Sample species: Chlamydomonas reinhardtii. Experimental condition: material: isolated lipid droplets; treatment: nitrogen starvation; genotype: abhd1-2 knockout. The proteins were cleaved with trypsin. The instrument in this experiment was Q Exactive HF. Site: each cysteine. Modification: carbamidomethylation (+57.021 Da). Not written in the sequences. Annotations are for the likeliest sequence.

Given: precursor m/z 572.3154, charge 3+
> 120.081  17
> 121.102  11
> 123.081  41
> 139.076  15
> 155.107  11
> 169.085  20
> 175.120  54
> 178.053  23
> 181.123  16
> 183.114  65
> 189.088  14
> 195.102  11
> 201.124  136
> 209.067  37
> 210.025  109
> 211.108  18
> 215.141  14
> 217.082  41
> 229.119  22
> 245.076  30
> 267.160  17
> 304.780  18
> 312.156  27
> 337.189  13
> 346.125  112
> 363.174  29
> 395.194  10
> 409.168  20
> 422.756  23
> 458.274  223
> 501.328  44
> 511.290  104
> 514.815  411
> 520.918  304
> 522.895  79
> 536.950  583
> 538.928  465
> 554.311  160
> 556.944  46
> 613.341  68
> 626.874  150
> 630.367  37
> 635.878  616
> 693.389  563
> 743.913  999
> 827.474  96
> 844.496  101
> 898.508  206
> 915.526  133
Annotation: y1 +R at 175.120, y4 +AVR at 501.328, y5 +E at 630.367, y7 +TL at 844.496, y7²⁺ at 422.756, y8 +A at 915.526, y8²⁺ at 458.274, y9²⁺ +L at 514.815, y11²⁺ +EL at 635.878, y12²⁺ +D at 693.389, y13²⁺ +T at 743.913, b2 +EV at 229.119, y5-NH3 at 613.341, y7-NH3 at 827.474, y8-NH3 at 898.508, y11-H2O²⁺ at 626.874, b2-H2O at 211.108, b3-H2O at 312.156, a2 at 201.124, internal-TD-CO at 189.088, internal-TL at 215.141, internal-TD at 217.082, internal-DE at 245.076, internal-TDE at 346.125
Match: EVTDELLATLEAVRR
Certainty: 0.99
PTMs: none; Elemental formula: C73H127N21O26; Mass error: -1.0 ppm; Explained intensity: 65%; Cleavages seen: 9 of 14; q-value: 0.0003; Protein's organism: Chlamydomonas reinhardtii